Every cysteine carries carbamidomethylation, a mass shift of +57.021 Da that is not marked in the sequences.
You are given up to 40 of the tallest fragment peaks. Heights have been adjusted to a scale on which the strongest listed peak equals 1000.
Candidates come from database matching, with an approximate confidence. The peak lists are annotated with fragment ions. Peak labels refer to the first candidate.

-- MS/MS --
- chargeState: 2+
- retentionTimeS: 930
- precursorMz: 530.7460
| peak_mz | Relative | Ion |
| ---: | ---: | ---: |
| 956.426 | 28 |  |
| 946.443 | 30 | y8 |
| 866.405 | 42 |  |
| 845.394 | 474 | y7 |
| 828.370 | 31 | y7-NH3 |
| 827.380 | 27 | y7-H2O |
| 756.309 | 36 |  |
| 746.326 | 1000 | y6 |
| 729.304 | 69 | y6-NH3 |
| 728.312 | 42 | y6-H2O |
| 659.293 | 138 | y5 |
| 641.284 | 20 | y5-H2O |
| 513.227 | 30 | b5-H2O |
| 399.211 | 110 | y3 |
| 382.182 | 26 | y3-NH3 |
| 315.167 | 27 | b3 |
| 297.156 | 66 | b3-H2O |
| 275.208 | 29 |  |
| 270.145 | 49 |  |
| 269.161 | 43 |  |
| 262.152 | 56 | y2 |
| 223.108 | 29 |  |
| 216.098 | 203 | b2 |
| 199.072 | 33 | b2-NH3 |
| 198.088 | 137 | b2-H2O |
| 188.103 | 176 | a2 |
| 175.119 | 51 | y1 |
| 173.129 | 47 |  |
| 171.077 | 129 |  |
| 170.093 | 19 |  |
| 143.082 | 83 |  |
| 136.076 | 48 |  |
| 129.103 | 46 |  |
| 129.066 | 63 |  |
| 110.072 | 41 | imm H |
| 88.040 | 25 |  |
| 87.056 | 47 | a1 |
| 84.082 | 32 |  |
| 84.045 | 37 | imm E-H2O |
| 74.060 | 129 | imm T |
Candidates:
1. NTVSEMHSR: 0.99
Mods: none
Theoretical neutral mass: 1059.4767 Da
Matched intensity: 80%
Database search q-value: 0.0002
Residues the ladder does not order: E5-M6

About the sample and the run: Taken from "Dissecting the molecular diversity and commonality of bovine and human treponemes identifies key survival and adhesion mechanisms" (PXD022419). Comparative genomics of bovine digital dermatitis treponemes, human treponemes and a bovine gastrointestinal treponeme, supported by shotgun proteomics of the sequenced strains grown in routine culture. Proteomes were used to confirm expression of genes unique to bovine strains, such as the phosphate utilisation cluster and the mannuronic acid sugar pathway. Sample conditions: organism: Treponema phagedenis; material: cell pellet. The proteins had been digested by trypsin. The experiment used Q Exactive as its mass spectrometer.